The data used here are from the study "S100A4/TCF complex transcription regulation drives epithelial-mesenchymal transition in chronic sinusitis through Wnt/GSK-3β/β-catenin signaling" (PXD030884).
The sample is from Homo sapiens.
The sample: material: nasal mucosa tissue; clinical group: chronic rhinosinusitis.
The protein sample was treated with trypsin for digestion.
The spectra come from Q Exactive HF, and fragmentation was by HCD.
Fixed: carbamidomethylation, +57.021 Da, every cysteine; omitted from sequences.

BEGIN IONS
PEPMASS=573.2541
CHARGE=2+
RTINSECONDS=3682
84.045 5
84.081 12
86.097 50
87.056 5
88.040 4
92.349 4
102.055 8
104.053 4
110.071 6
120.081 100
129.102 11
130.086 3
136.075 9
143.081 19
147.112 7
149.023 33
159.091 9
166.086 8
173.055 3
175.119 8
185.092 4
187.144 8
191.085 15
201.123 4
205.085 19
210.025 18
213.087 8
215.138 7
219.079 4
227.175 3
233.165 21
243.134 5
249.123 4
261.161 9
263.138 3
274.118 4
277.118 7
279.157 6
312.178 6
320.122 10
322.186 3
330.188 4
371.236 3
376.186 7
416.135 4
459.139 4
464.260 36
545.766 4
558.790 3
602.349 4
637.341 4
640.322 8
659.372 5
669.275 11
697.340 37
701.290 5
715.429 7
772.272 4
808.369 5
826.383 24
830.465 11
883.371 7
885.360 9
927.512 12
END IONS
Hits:
1. DGFEGGFNFR | near certain
Mods: none; Molecular formula: C52H68N14O16; Explained intensity: 32%; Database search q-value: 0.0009; Source protein: Laminin subunit alpha-4 (LAMA4, Q16363); Protein positions: 1255-1264; Protein's organism: Homo sapiens; Stretches of unproven order: D1-G2, G6-N8
Labelled peaks: 120.081 -> immonium F, 697.340 -> y6, 826.383 -> y7, 320.122 -> b3, 175.119 -> y1, 102.055 -> immonium E, 640.322 -> y5, 87.056 -> immonium N, 84.045 -> immonium E-H2O, 808.369 -> y7-H2O, 88.040 -> a1, 322.186 -> y2, 173.055 -> b2